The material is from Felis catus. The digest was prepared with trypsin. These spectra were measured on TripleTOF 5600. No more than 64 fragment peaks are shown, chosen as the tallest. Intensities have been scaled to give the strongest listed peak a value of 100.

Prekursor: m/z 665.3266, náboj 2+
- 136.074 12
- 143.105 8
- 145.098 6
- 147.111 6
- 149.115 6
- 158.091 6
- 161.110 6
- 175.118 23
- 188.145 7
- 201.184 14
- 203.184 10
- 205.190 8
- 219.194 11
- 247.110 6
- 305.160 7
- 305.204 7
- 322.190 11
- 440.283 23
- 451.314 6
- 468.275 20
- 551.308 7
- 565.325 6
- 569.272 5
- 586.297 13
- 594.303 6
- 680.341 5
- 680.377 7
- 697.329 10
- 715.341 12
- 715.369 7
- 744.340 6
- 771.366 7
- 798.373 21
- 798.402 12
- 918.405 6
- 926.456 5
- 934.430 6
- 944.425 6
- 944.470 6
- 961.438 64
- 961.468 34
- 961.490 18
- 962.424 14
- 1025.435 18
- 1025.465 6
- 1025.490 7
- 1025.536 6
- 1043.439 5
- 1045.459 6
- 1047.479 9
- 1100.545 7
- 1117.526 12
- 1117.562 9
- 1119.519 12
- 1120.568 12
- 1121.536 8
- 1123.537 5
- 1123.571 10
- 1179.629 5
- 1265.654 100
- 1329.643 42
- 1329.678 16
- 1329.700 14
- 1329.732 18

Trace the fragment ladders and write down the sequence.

The neutral mass of the precursor (m/z 665.3266, 2+) is 1328.639 Da.

y series from the C-terminal end, starting value H2O + H+ (19.018):
y1 175.118: +156.100 = R
y2 322.190: +147.072 = F
y4 586.297: +264.107 = perhaps T + Y (order unknown)
y5 715.341: +129.044 = E
From the end of the y ladder to the whole peptide (MH+): 614.30 = perhaps M(+15.99) + Y, after taking off the terminal +304.21 (order unknown)

b series, N-terminal end first, starting from the mass of a proton (1.007):
b1 468.275: +467.268 = Y with the terminal +304.21
b3 744.340: +276.065 = perhaps E + M(+15.99) (order unknown)

Joining the ladders at b 468.275 and y 715.341: 147.04 = M(+15.99)

These singly charged ions give only part of the sequence: [+304.2054]-YM[+15.9949]E[264.107]FR.

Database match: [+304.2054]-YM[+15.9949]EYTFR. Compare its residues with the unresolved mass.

YT accounts for the 264.107 gap (calc. 264.111).
Whole peptide: calculated 1328.638 Da, measured 1328.639.

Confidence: 0.99
Marked peaks: 175.118 y1 +R | 322.190 y2 +F | 586.297 y4 +YT | 715.341 y5 +E | 468.275 b1 +[+304.2054]-Y | 744.340 b3 +M[+15.9949]E | 158.091 y1-NH3 | 305.160 y2-NH3 | 569.272 y4-NH3 | 697.329 y5-H2O | 798.373 y6-CH4SO | 551.308 b2-CH4SO | 944.470 b5-CH4SO | 440.283 a1 | 1329.643 p | 136.074 immonium Y